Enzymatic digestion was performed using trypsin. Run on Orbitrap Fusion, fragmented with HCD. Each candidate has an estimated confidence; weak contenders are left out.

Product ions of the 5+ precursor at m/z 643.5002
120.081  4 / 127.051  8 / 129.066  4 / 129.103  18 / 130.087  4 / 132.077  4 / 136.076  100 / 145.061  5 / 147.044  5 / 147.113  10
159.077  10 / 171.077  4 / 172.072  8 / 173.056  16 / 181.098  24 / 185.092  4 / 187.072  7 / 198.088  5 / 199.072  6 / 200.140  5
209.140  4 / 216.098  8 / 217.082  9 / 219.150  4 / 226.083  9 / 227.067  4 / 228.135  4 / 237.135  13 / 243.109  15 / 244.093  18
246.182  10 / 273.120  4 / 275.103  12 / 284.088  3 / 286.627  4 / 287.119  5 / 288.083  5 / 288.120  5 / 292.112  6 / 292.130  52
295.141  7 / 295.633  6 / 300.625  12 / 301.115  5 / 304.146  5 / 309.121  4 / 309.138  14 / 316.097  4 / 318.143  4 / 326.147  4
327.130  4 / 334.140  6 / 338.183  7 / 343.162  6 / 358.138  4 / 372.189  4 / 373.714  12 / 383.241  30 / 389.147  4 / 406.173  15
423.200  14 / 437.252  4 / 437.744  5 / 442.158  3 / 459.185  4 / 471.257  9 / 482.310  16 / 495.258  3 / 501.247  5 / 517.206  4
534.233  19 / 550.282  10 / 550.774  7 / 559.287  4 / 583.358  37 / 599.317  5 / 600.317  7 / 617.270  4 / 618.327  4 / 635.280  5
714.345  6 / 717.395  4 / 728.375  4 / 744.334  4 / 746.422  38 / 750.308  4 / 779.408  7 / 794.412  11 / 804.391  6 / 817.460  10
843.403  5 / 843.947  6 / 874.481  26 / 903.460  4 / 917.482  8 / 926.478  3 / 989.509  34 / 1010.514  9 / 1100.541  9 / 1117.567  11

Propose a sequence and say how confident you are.
YQNQTDGDGNTGEFVKDQVQDGAYTVHVK
Conf.: 99%

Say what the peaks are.
y1	147.113
y2	246.182
y3	383.241
y4	482.310
y5	583.358
y6	746.422
y6++	373.714
y7	817.460
y8	874.481
y8++	437.744
y9	989.509
y9++	495.258
y10	1117.567
y10++	559.287
y14++	794.412
y15++	843.947
y16++	917.482
y18++	1010.514
b2	292.130
b3	406.173
b4	534.233
b5	635.280
b6	750.308
y1-H2O	129.103
y1-NH3	130.087
y10-NH3	1100.541
y10-H2O++	550.282
y10-NH3++	550.774
b2-NH3	275.103
b3-NH3	389.147
b4-NH3	517.206
b5-H2O	617.270
internal-GA	129.066
internal-DG-CO	145.061
internal-TG	159.077
internal-GN	172.072
internal-DG	173.056
internal-GE	187.072
internal-NT-H2O	198.088
internal-TD-H2O	199.072
internal-QV-CO	200.140
internal-VH-CO	209.140
internal-NT	216.098
internal-TD	217.082
internal-QV	228.135
internal-VH	237.135
internal-QN	243.109
internal-DQ	244.093
internal-GNT	273.120
internal-DGD	288.083
internal-TGE	288.120
internal-QDG	301.115
internal-GEF	334.140
internal-TVH	338.183
internal-DQV	343.162
internal-KDQ	372.189
internal-TVHV	437.252
internal-NQTD	459.185
internal-VKDQ	471.257
internal-YTVH	501.247
imm. F	120.081
imm. Y	136.076

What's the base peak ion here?
That peak, m/z 136.076, is imm. Y: the immonium ion of tyrosine.

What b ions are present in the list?
b2, b3, b4, b5 and b6.

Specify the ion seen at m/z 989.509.
The ion observed at m/z 989.509 is y9. It represents the last 9 residues (DGAYTVHVK), charge 1+.

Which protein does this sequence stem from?
Porin (SMUL_3013, A0AA86DZD5, Sulfurospirillum multivorans), residues 174 to 202.